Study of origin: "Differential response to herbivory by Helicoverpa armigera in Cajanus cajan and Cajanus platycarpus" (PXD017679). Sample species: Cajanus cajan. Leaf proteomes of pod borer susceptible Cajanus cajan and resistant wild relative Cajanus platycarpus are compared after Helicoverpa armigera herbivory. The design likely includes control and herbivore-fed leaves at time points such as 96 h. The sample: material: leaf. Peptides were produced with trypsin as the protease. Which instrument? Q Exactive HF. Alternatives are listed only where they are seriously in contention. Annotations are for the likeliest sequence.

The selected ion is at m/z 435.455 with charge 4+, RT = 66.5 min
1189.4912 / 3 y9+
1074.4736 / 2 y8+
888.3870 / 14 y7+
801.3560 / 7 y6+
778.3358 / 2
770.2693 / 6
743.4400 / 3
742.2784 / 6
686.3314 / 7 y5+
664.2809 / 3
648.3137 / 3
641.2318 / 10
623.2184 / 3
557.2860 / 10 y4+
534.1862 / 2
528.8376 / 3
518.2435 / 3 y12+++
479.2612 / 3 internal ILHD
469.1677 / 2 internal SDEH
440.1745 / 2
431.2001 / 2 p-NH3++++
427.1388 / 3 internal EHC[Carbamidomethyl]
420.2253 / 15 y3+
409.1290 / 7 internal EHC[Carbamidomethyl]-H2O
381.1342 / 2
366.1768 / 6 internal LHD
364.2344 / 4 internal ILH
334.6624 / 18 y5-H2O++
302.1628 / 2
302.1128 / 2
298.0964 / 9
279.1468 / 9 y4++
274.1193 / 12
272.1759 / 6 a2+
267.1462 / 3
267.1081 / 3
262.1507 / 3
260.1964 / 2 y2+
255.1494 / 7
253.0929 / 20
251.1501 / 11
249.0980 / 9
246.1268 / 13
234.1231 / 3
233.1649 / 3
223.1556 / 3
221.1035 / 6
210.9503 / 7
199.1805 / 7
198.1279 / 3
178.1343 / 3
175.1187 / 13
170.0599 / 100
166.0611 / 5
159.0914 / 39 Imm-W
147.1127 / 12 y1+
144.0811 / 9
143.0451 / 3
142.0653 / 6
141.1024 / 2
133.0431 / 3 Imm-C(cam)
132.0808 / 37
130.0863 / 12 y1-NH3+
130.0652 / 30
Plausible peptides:
  WILHDWSDEHC[Carbamidomethyl]LK | 99%
Molecular formula: C79H111N21O22S; Bonds covered: 10 of 12; Measured neutral mass: 1737.791 Da